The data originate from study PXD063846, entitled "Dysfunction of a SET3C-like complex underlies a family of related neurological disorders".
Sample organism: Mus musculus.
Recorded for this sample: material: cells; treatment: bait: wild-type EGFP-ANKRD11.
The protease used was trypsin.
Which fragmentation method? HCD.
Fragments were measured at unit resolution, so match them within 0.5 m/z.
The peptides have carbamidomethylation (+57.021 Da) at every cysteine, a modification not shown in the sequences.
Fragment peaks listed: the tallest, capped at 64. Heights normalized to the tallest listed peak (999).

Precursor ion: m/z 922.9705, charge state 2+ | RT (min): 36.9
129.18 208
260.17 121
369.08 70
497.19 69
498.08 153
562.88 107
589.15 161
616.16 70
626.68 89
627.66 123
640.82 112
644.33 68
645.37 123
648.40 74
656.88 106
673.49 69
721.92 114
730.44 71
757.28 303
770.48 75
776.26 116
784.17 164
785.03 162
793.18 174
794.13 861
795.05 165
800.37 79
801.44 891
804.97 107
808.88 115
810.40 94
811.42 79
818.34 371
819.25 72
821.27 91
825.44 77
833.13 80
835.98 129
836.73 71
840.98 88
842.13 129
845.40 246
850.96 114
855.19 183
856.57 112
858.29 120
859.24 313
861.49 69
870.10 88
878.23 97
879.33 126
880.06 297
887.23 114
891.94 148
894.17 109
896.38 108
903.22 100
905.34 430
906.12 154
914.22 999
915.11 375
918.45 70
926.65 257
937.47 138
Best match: EEKEQLSAERQEQIK
Reliability: 98%
PTMs: none; Precursor error: -0.6 ppm; Cleavages seen: 6 of 14; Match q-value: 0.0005; From protein: Structural maintenance of chromosomes protein 3 (Smc3, Q9CW03); Organism: Mus musculus; Measured neutral mass: 1843.926 Da
Peaks accounted for: {"precursor-H2O++": 914.22, "y6": 801.44, "y13++": 794.13, "b6": 757.28, "b4-H2O": 498.08, "y5": 645.37, "y2": 260.17, "b3-H2O": 369.08, "a5": 616.16, "b5": 644.33}